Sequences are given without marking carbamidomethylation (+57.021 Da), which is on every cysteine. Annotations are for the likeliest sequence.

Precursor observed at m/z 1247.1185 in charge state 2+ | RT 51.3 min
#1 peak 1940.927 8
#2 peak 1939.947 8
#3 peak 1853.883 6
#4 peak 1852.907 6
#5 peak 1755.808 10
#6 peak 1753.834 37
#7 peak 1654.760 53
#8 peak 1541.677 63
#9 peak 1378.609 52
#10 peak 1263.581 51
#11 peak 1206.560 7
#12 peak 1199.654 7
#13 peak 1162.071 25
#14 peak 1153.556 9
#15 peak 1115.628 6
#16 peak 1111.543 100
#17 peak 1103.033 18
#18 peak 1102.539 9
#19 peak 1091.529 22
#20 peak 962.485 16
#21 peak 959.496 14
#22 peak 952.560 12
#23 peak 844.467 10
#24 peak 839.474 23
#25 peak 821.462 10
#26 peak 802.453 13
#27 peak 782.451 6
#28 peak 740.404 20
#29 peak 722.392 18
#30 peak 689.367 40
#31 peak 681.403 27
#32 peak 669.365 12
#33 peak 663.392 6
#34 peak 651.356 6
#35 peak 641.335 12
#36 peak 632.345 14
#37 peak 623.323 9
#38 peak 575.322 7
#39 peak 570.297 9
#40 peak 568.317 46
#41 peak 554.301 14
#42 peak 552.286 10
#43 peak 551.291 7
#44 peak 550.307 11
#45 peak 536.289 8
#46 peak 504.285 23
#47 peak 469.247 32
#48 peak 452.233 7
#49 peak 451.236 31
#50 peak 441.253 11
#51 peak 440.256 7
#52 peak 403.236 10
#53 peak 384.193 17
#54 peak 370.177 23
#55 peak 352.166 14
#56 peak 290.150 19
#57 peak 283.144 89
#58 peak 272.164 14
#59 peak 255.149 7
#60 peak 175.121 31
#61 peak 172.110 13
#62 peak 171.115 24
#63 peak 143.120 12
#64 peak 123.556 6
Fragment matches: 143.120: a2, 171.115: b2, 175.121: y1, 272.164: b3, 283.144: internal-PGQ, 290.150: y2, 370.177: internal-PGQS, 384.193: internal-TPGQ, 403.236: y3, 469.247: internal-PGQSV, 504.285: y4, 536.289: b6-H2O, 554.301: b6, 568.317: internal-PGQSVV, 575.322: y5, 623.323: b7-H2O, 632.345: y6, 641.335: b7, 689.367: y7, 722.392: b8-H2O, 740.404: b8, 802.453: y8, 821.462: b9-H2O, 839.474: b9, 952.560: b10, 962.485: y9, 1091.529: y10, 1102.539: y21-H2O++, 1103.033: y21-NH3++, 1111.543: y21++, 1115.628: b11, 1153.556: y22-NH3++, 1162.071: y22++, 1206.560: y11, 1263.581: y12, 1378.609: y13, 1541.677: y14, 1654.760: y15, 1753.834: y16, 1852.907: y17, 1939.947: y18
Leading candidate: AVTPGQSVVLYDGDECLGGATIDR - 0.99
Modified residues: only the fixed ones; Calculated monoisotopic mass: 2492.1853 Da; Share of listed intensity explained: 81%; Backbone bonds with an ion: 20 of 23; Protein: tRNA-specific 2-thiouridylase MnmA (mnmA, A0A1D2KJ03); Location: 337-360; Precursor neutral mass: 2492.222 Da; Order taken from the database: A1-V2, P4-Q6

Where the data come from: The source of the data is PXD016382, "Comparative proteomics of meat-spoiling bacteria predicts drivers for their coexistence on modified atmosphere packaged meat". Proteolysis: trypsin. Instrument and fragmentation method: Q Exactive HF-X, HCD.